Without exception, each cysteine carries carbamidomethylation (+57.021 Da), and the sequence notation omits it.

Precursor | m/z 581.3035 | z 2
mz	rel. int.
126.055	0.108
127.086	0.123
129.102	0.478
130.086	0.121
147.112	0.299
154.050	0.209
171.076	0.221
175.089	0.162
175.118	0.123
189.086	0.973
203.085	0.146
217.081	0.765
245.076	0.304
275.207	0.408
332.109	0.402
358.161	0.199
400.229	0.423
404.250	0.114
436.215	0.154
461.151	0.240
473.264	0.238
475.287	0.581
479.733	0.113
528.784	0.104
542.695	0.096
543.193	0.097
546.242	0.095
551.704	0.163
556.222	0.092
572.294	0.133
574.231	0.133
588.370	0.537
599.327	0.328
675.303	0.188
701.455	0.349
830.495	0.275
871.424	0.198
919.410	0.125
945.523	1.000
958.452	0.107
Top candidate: SEDELIAEKK
Match probability: 99%
Modifications: none | Molecular formula: C49H84N12O20 | Calculated mass: 1160.5925 Da | Error: -0.0 ppm | Explained intensity: 72% | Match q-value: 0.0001 | Order not shown by the fragments: S1-E2
Annotation:
- y1-H2O, 129.10
- y1-NH3, 130.09
- y1, 147.11
- a2, 189.09
- b2, 217.08
- int. ED, 245.08
- y2, 275.21
- b3, 332.11
- int. DEL, 358.16
- y3, 404.25
- b4, 461.15
- y8 2+, 473.26
- y4, 475.29
- y9-H2O 2+, 528.78
- a5, 546.24
- b5-H2O, 556.22
- p-H2O 2+, 572.29
- b5, 574.23
- y5, 588.37
- y6, 701.46
- y7, 830.50
- y8, 945.52

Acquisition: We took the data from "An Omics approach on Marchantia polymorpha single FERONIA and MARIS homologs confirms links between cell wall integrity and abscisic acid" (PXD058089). The material is from Marchantia polymorpha. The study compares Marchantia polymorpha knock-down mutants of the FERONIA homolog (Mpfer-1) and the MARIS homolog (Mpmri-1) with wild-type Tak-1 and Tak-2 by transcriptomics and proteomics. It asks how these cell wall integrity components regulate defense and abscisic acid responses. Recorded for this sample: run type: fraction series; material: thallus with rhizoids; pooled conditions: Tak-1, Tak-2, Mpfer-1, Mpmri-1; extract: strong cation exchange fractionation; fraction: SCX fraction 5. The digest was prepared with trypsin. The spectra come from Q Exactive Plus, and fragmentation was by HCD.